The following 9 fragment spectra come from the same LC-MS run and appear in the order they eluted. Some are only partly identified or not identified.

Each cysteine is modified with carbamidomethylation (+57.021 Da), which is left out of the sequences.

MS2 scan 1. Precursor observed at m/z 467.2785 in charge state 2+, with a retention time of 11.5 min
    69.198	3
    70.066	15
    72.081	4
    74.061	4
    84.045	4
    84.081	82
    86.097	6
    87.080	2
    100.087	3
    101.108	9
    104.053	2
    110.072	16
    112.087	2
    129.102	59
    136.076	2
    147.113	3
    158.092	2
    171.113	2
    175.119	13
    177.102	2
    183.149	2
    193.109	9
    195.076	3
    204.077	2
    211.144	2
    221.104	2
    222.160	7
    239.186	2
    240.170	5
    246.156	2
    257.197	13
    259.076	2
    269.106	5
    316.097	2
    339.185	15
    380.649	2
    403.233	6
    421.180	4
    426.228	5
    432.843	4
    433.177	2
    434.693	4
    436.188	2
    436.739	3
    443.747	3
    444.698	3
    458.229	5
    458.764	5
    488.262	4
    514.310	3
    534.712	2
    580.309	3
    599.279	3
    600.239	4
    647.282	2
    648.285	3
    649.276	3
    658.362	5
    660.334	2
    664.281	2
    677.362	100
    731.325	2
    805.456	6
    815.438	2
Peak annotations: 70.066 immonium P; 84.045 immonium E-H2O; 84.081 immonium K-NH3; 86.097 immonium L/I; 101.108 a1; 112.087 immonium R-NH3; 136.076 immonium Y; 158.092 y1-NH3; 175.119 y1; 183.149 internal-PL-CO; 211.144 internal-PL; 239.186 b2-H2O; 240.170 b2-NH3; 257.197 b2; 339.185 y5^2+; 403.233 y6^2+; 458.764 prec-NH3^2+; 580.309 y4; 660.334 y5-NH3; 677.362 y5; 805.456 y6
Candidates, best first:
- KKPLYER - 75%

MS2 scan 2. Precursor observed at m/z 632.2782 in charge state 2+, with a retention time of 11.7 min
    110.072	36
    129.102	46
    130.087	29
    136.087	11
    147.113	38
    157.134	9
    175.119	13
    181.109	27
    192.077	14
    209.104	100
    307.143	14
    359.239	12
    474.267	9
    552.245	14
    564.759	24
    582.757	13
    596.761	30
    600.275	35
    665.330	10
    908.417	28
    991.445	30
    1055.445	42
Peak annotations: nothing assigned
Candidates, best first: no confident match

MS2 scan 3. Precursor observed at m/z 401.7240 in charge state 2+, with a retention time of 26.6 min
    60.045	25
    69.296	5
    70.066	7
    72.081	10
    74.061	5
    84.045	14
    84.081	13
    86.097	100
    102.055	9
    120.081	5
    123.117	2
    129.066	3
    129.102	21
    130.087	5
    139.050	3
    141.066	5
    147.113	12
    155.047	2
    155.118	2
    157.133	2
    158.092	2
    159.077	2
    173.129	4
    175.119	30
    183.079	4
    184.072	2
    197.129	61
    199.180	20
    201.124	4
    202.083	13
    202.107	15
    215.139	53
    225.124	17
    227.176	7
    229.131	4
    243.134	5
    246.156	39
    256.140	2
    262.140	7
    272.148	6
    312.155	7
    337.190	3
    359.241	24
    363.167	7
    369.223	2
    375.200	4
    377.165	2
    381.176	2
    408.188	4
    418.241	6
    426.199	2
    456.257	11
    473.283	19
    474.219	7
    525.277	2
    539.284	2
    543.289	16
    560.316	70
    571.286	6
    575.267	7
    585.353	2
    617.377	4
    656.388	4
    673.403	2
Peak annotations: 60.045 immonium S; 84.045 immonium E-H2O; 86.097 immonium L/I; 102.055 a1; 158.092 y1-NH3; 173.129 internal-LS-CO; 175.119 y1; 184.072 internal-SN-H2O; 201.124 internal-LS; 202.083 internal-SN; 215.139 a2; 225.124 b2-H2O; 229.131 y2-NH3; 243.134 b2; 246.156 y2; 272.148 y5-NH3^2+; 312.155 b3-H2O; 359.241 y3; 426.199 b4-H2O; 456.257 y4-NH3; 473.283 y4; 539.284 b5-H2O; 543.289 y5-NH3; 560.316 y5; 673.403 y6
Candidates, best first:
- ELSNLAR - 98%
Molecular formula: C33H59N11O12; Theoretical neutral mass: 801.4345 Da; Cleavages seen: 6 of 6; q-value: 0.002; Source protein: Lon protease (lon, A0ABX6ELR3); Location: 552-558; Order not shown by the fragments: none

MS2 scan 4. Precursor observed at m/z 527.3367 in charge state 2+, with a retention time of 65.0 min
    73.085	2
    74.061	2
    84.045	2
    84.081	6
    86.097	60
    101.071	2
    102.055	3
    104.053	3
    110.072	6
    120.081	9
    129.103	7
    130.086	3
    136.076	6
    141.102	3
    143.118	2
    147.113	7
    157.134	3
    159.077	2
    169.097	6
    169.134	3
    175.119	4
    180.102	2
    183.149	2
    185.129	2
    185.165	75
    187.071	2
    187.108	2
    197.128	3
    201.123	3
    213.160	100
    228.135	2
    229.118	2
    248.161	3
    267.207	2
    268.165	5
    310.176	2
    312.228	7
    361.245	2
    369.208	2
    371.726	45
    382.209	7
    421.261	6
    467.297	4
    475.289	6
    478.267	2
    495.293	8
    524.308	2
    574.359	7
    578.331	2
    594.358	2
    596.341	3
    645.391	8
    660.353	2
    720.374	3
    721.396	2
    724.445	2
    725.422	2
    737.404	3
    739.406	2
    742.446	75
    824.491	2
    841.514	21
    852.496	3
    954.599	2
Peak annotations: 84.045 immonium E-H2O; 84.081 immonium K-NH3; 86.097 immonium L/I; 102.055 immonium E; 129.103 y1-H2O; 130.086 y1-NH3; 147.113 y1; 185.165 a2; 213.160 b2; 228.135 internal-IGG; 268.165 internal-PIG; 421.261 y8^2+; 574.359 y5; 824.491 y8-NH3; 841.514 y8; 954.599 y9
Candidates, best first:
- VLPIGGLKEK - 45%

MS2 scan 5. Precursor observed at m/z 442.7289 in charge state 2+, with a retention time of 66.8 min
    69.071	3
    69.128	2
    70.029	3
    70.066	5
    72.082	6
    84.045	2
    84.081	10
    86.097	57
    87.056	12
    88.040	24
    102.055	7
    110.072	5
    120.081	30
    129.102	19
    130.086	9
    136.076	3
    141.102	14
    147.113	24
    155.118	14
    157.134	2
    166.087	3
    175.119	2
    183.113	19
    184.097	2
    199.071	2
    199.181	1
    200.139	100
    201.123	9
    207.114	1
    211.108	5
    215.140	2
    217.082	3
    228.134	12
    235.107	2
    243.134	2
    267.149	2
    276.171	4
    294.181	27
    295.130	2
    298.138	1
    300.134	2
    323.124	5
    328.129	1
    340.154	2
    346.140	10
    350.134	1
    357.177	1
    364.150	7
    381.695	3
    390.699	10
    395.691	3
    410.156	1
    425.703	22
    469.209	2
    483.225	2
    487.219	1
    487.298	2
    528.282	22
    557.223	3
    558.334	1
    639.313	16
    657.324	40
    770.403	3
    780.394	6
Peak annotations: nothing assigned
Candidates, best first: none found

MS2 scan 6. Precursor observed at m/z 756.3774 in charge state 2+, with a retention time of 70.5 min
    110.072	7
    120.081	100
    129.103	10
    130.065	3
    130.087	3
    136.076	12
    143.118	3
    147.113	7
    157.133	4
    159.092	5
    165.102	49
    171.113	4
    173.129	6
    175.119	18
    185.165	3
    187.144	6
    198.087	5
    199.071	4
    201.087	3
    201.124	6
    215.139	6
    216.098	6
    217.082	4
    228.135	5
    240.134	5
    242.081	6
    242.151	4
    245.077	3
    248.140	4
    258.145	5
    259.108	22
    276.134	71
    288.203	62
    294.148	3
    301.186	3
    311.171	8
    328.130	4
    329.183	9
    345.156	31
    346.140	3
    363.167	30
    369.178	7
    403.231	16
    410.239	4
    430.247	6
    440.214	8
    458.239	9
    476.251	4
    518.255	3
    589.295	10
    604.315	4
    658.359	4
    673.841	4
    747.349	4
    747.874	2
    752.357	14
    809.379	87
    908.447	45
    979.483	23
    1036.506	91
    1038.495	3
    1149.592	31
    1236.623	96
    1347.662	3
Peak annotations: nothing assigned
Candidates, best first: no peptide assigned

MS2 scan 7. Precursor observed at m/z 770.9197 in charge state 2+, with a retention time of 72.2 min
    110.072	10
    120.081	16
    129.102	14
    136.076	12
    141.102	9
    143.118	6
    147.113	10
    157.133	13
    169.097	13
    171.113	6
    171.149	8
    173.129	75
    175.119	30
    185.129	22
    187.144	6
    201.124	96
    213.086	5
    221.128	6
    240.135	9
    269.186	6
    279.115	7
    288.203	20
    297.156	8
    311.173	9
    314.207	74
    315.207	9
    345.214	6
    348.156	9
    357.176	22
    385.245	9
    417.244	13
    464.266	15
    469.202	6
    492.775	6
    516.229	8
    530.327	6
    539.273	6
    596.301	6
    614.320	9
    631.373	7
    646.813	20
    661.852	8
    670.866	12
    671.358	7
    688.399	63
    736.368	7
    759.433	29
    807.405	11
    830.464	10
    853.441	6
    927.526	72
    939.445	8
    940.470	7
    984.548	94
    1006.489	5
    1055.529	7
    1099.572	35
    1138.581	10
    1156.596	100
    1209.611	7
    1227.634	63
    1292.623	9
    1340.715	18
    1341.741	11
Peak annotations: nothing assigned
Candidates, best first: no reliable match

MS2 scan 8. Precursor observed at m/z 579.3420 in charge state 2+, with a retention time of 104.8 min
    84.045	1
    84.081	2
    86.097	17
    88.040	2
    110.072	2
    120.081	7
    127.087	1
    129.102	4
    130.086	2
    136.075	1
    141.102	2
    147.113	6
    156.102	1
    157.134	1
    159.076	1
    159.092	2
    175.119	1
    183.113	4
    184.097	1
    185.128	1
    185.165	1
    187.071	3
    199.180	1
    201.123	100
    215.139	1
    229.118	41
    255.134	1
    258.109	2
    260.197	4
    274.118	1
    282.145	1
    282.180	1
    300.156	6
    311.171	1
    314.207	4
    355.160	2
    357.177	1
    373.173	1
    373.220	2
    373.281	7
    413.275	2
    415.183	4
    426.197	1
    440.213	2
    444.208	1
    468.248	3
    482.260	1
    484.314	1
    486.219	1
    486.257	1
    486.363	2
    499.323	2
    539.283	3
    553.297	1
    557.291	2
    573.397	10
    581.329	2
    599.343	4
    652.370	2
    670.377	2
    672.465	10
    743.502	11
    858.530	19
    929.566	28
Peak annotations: 84.045 immonium E-H2O; 84.081 immonium K-NH3; 86.097 immonium L/I; 88.040 immonium D; 129.102 y1-H2O; 130.086 y1-NH3; 147.113 y1; 183.113 b2-H2O; 201.123 b2; 229.118 internal-DL; 260.197 y2; 357.177 internal-ELN; 373.281 y3; 444.208 internal-SELN; 486.363 y4; 539.283 b5-H2O; 557.291 b5
Candidates, best first:
- LSELNDLLLK - 80%

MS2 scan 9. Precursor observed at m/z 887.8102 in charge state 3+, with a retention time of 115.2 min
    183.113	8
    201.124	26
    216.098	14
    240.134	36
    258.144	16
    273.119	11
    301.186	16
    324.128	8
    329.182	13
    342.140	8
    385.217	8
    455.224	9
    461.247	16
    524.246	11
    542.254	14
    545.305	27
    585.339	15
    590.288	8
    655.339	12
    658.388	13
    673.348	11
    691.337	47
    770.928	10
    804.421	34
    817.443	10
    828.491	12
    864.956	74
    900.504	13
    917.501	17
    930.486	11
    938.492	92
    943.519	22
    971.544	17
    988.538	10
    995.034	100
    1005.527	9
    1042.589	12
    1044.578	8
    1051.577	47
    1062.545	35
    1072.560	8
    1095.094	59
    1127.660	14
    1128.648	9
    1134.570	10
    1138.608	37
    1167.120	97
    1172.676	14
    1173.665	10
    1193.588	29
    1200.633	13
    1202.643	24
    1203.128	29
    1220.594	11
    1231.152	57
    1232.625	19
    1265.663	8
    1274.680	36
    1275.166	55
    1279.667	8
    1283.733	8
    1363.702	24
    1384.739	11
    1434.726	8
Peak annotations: nothing assigned
Candidates, best first: unassigned

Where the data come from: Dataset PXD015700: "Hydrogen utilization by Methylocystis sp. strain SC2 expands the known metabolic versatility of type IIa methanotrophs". Source organism: Methylocystis hydrogenophila. Sample details: strain: SC2; material: cells. The protease used was trypsin. Recorded on Q Exactive.